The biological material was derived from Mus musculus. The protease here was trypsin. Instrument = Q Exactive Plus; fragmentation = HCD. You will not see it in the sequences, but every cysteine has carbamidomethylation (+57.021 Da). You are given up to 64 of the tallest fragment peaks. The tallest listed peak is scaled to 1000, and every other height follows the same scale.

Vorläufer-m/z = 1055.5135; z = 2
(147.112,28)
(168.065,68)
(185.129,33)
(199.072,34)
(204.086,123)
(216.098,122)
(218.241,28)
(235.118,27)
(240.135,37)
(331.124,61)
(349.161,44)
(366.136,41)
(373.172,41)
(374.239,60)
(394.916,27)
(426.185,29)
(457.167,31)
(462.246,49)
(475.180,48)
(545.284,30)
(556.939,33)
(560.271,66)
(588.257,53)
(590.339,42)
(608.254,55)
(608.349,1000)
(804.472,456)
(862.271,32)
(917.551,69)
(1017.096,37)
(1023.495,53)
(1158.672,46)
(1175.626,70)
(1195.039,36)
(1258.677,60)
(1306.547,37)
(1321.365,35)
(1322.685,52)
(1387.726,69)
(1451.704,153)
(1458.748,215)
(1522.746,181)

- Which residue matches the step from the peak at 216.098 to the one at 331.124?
  gap=115.026; residue=aspartate (D); residue mass=115.027

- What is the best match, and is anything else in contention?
  SQDSGIAEM[Oxidation]EELPVPHNIK - secure, 99%

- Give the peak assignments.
  147.112 -> y1; 374.239 -> y3; 608.349 -> y5; 804.472 -> y7; 917.551 -> y8; 1175.626 -> y10; 1322.685 -> y11; 1451.704 -> y12; 1522.746 -> y13; 216.098 -> b2; 331.124 -> b3; 475.180 -> b5; 588.257 -> b6; 1306.547 -> b12; 1258.677 -> y11-CH4SO; 1387.726 -> y12-CH4SO; 1458.748 -> y13-CH4SO; 199.072 -> b2-NH3; 457.167 -> b5-H2O; 185.129 -> IA internal; 235.118 -> PH internal; 349.161 -> PHN internal; 373.172 -> DSGI internal; 462.246 -> PHNI internal; 545.284 -> PVPHN internal